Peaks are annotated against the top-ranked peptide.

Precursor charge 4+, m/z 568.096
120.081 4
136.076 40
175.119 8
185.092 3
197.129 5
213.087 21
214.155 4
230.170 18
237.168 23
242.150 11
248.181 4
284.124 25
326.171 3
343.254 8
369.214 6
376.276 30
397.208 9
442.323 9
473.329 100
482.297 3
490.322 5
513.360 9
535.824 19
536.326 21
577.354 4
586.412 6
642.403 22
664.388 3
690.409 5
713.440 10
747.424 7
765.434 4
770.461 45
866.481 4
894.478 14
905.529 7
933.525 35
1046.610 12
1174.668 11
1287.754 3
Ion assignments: 376.276 [y1], 473.329 [y2], 237.168 [y2^2], 586.412 [y3], 343.254 [b1], 442.323 [b2], 513.360 [b3], 642.403 [b4], 713.440 [b5], 770.461 [b6], 933.525 [b7], 1046.610 [b8], 1174.668 [b9], 1287.754 [b10], 905.529 [a7], 185.092 [int. PD-CO], 213.087 [int. PD], 214.155 [int. IQ-CO], 242.150 [int. IQ], 284.124 [int. PDA], 326.171 [int. LPD], 397.208 [int. LPDA], 136.076 [imm(Y)], 230.170 [tag ion]
Likeliest peptide: [TMT6plex]-LVAEAGYIQLPDALLPK[TMT6plex]
Estimated probability: 0.99
Chemical formula: C101[13C]8H179N21[15N]2O28
Monoisotopic mass: 2268.3499 Da
Matched intensity: 80%
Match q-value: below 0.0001
Order taken from the database: P11-L14

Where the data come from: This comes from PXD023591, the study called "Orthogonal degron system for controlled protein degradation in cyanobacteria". The specimen is from Synechococcus elongatus PCC 7942 = FACHB-805. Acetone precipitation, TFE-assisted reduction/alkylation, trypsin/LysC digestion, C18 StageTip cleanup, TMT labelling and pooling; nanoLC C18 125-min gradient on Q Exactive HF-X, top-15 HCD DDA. Sample details: strain: PCC 7942; method: TMT labelling, nanoLC-MS/MS Q Exactive HF-X, HCD DDA; mixed conditions: uninduced, 2 h induced, 4 h induced degron system (3 replicates each). The peptides result from digestion with trypsin.